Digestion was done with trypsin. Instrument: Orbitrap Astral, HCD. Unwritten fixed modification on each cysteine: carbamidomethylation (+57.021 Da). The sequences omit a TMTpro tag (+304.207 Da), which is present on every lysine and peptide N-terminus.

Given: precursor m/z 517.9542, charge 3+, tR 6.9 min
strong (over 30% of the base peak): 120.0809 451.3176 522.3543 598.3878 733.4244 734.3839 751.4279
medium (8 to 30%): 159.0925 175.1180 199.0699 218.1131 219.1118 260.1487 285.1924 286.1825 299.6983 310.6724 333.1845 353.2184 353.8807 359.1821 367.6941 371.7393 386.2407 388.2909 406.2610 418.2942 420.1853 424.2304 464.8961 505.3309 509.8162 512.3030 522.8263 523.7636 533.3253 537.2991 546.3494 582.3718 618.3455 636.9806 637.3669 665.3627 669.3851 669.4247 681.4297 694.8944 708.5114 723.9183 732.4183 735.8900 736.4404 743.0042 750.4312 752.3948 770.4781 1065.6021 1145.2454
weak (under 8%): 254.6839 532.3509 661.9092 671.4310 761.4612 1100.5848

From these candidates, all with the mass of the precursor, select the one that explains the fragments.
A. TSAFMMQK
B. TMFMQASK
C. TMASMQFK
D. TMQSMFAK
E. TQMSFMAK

D

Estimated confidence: very strong
Peak annotations:
451.3176,y1
522.3543,y2
669.4247,y3
406.2610,b1
537.2991,b2
665.3627,b3
752.3948,b4
505.3309,y2-NH3
734.3839,b4-H2O
637.3669,a3
120.0809,imm F